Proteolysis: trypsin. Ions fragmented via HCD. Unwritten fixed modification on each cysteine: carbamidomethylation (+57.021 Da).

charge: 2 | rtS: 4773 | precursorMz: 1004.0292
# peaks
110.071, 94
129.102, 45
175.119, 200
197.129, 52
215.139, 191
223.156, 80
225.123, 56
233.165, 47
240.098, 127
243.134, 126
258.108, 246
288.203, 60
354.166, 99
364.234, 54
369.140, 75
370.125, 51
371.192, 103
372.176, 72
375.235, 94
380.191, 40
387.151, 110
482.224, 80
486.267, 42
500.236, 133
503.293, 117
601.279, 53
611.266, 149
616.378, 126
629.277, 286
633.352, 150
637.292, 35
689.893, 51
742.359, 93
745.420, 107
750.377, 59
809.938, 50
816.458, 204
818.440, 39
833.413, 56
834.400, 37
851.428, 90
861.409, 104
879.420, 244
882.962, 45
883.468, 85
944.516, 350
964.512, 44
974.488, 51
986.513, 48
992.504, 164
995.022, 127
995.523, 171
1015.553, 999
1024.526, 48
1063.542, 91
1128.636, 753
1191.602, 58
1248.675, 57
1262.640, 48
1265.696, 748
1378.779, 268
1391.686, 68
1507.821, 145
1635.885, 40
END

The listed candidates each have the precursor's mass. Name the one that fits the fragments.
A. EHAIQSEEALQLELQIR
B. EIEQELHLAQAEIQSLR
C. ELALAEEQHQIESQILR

B fits best. b and y ions with a match: 2 for A, 29 for B and 8 for C.

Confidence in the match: 0.99
Fragment assignments: 110.071 = immonium H, 175.119 = y1, 215.139 = a2, 225.123 = b2-H2O, 240.098 = internal-EQ-H2O, 243.134 = b2, 258.108 = internal-EQ, 288.203 = y2, 354.166 = b3-H2O, 364.234 = internal-LHL, 369.140 = internal-EQE-H2O, 371.192 = internal-IEQ, 372.176 = b3, 375.235 = y3, 380.191 = internal-ELH, 387.151 = internal-EQE, 482.224 = b4-H2O, 486.267 = y4-NH3, 500.236 = b4, 503.293 = y4, 601.279 = a5, 611.266 = b5-H2O, 616.378 = y5, 629.277 = b5, 633.352 = y11++, 689.893 = y12++, 742.359 = b6, 745.420 = y6, 809.938 = y14-NH3++, 816.458 = y7, 818.440 = y14++, 851.428 = b15-H2O++, 861.409 = b7-H2O, 879.420 = b7, 882.962 = y15++, 883.468 = y15++ iso1, 944.516 = y8, 964.512 = a8, 974.488 = b8-H2O, 992.504 = b8, 995.022 = prec-H2O++, 995.523 = prec-NH3++, 1015.553 = y9, 1063.542 = b9, 1128.636 = y10, 1191.602 = b10, 1248.675 = y11-NH3, 1262.640 = b11, 1265.696 = y11, 1378.779 = y12, 1391.686 = b12, 1507.821 = y13, 1635.885 = y14